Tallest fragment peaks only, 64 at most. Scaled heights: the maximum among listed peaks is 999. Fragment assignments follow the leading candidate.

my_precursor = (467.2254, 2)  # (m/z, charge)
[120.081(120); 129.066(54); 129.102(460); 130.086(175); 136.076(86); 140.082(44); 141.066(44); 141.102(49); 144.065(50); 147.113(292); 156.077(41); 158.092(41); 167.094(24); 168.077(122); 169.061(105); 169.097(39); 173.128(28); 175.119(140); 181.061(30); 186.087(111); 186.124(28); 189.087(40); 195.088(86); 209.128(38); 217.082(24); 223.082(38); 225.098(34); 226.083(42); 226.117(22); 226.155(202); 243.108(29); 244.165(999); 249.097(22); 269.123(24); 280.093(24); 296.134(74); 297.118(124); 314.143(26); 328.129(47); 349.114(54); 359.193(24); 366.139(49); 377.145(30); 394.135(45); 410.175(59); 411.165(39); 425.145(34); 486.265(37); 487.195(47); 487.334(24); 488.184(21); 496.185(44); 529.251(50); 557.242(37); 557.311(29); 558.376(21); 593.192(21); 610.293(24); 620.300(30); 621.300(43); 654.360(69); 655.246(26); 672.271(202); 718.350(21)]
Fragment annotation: 120.081 [imm. F], 129.102 [y1-H2O], 130.086 [y1-NH3], 147.113 [y1], 158.092 [a2], 168.077 [b2-H2O], 169.061 [b2-NH3], 186.087 [b2], 226.155 [y2-H2O], 243.108 [internal QN], 244.165 [y2], 296.134 [b3-H2O], 297.118 [b3-NH3], 314.143 [b3], 359.193 [y3], 377.145 [internal NFD], 410.175 [b4-H2O], 411.165 [b4-NH3], 557.242 [b5-H2O], 620.300 [y5], 672.271 [b6-H2O]
Ranked matches:
1. QGQNFDPK - 0.99
Formula: C40H60N12O14
Share of listed intensity explained: 65%
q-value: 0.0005

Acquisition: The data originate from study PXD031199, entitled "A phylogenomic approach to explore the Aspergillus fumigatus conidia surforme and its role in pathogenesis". Protease: trypsin. What were the spectra measured on? Q Exactive HF.